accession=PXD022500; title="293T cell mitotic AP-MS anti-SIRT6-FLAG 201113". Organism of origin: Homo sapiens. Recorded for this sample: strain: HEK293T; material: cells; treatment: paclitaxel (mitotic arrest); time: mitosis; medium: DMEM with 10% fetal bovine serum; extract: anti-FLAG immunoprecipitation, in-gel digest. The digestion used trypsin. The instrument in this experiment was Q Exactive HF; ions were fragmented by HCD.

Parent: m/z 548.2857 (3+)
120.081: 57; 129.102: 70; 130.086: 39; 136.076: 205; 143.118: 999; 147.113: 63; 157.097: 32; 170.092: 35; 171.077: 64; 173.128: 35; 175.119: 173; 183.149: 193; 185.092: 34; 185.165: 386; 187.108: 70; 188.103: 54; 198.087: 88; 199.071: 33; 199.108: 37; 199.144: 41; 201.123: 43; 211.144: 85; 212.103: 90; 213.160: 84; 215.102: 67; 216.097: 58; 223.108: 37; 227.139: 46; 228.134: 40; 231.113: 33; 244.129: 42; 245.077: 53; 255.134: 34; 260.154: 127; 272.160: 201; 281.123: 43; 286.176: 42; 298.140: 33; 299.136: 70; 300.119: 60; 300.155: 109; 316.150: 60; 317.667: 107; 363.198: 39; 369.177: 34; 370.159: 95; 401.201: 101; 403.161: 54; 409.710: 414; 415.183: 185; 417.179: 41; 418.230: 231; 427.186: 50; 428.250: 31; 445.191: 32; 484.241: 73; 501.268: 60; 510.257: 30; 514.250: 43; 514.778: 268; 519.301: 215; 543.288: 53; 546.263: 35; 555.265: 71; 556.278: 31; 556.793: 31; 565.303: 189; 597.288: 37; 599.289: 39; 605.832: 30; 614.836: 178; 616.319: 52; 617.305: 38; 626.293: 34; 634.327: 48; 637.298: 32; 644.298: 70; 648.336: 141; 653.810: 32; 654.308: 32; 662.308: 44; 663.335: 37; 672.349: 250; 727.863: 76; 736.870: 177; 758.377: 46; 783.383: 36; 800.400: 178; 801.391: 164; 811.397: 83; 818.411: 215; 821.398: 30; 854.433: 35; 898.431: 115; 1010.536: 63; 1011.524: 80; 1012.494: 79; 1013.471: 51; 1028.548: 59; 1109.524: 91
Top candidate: [Carbamidomethyl]-IEDVTPIPSDSTRR 0.90
PTMs: carbamidomethylation on the N-terminus
Chemical formula: C68H115N21O26
Error: +1.9 ppm
Backbone bonds with an ion: 9 of 13
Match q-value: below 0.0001
Organism: Homo sapiens
Annotation: y_1 175.12 | y_4 519.30 | y_4 2+ 260.15 | y_5 634.33 | y_5 2+ 317.67 | y_7 818.41 | y_7 2+ 409.71 | y_9 1028.55 | y_9 2+ 514.78 | y_10 2+ 565.30 | y_11 2+ 614.84 | y_12 2+ 672.35 | y_13 2+ 736.87 | b_2 300.16 | b_3 415.18 | b_4 514.25 | y_5-H2O 616.32 | y_5-NH3 617.31 | y_7-H2O 800.40 | y_7-NH3 801.39 | y_9-H2O 1010.54 | y_9-NH3 1011.52 | y_10-NH3 2+ 556.79 | y_11-H2O 2+ 605.83 | y_13-H2O 2+ 727.86 | b_5-H2O 597.29 | a_1 143.12 | a_2 272.16 | PS-CO internal 157.10 | VT-CO internal 173.13 | PI-CO internal 183.15 | PS internal 185.09 | DV-CO internal 187.11 | TP internal 199.11 | VT internal 201.12 | PI internal 211.14 | DV internal 215.10 | ED internal 245.08 | DVT-H2O internal 298.14 | PSD internal 300.12 | DVT internal 316.15 | EDVT internal 445.19 | PIPSD internal 510.26 | PSDSTR internal 644.30